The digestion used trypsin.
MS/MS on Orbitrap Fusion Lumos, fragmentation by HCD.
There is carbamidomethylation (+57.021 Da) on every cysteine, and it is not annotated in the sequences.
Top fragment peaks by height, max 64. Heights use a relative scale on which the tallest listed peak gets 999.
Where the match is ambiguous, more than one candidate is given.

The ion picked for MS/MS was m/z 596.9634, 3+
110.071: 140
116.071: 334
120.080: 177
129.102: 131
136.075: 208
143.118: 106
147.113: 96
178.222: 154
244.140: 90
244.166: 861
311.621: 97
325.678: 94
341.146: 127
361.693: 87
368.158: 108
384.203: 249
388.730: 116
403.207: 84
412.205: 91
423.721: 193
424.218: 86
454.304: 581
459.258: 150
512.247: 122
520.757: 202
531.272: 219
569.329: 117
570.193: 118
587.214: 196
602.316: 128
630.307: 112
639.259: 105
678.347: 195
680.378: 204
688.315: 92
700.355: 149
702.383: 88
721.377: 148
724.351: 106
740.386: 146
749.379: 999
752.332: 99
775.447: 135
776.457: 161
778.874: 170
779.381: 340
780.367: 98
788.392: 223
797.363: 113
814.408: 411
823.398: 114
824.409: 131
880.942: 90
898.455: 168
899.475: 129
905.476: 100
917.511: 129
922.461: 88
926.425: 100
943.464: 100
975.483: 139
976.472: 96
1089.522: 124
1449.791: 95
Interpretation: FVHFFAPENMDPIPK, firm
Modifications: none
Molecular formula: C86H121N19O21S
Monoisotopic mass: 1787.8705 Da
Backbone bonds with an ion: 11 of 14
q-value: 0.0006
Observed mass: 1787.868 Da
Cleavage: one end was not made by the enzyme
Peak labels:
mz,ion
110.071,Imm-H
120.080,Imm-F
129.102,y1-H2O
147.113,y1
244.166,y2
341.146,internal PEN
384.203,b3
423.721,b7++
454.304,y4
512.247,y9-NH3++
520.757,y9++
531.272,b4
569.329,y5
587.214,internal PENMD
678.347,b5
749.379,b6
814.408,y7
926.425,y8-NH3
943.464,y8
975.483,b8
1089.522,b9